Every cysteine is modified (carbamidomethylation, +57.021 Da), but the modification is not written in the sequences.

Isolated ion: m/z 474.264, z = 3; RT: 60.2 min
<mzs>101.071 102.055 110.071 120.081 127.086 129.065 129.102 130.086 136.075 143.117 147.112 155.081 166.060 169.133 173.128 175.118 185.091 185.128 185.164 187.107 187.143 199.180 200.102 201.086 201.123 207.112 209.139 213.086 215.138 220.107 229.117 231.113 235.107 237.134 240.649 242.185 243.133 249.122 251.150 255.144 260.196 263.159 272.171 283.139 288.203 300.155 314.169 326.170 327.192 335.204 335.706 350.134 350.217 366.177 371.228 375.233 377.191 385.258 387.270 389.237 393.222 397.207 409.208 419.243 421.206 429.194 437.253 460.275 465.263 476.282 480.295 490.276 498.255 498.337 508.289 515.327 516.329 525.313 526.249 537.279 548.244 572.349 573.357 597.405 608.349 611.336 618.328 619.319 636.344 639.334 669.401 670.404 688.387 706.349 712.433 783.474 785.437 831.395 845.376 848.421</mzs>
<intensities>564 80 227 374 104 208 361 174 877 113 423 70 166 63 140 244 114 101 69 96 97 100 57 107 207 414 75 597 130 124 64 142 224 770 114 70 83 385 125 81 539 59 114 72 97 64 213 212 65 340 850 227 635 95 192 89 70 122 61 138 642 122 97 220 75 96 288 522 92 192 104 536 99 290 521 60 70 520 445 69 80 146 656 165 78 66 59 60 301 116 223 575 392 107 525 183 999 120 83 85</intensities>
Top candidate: VHLSAQPDIAEIK (confident, 99%)
PTMs: none | Elemental formula: C63H105N17O20 | Theoretical neutral mass: 1419.7722 Da | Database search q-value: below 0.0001 | Observed mass: 1419.770 Da | Stretches of unproven order: V1-H2
Matched peaks: 101.071 (immonium Q), 102.055 (immonium E), 110.071 (immonium H), 129.102 (y1-H2O), 130.086 (y1-NH3), 147.112 (y1), 209.139 (a2), 237.134 (b2), 242.185 (y2-H2O), 260.196 (y2), 300.155 (DIA internal), 314.169 (IAE internal), 326.170 (PDI internal), 350.217 (b3), 371.228 (y3-H2O), 389.237 (y3), 393.222 (y7++), 397.207 (PDIA internal), 419.243 (b4-H2O), 429.194 (DIAE internal), 437.253 (b4), 460.275 (y4), 490.276 (b5-H2O), 508.289 (b5), 526.249 (PDIAE internal), 573.357 (y5), 608.349 (a6), 618.328 (b6-H2O), 619.319 (b6-NH3), 636.344 (b6), 639.334 (PDIAEI internal), 688.387 (y6), 785.437 (y7), 831.395 (b8-NH3), 848.421 (b8)

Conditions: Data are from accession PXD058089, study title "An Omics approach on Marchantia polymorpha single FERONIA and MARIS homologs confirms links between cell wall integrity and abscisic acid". organism=Marchantia polymorpha. Experimental condition: run type: fraction series; material: thallus with rhizoids; pooled conditions: Tak-1, Tak-2, Mpfer-1, Mpmri-1; extract: strong cation exchange fractionation; fraction: SCX fraction 8. Digestion enzyme: trypsin. Acquisition: HCD on Q Exactive Plus.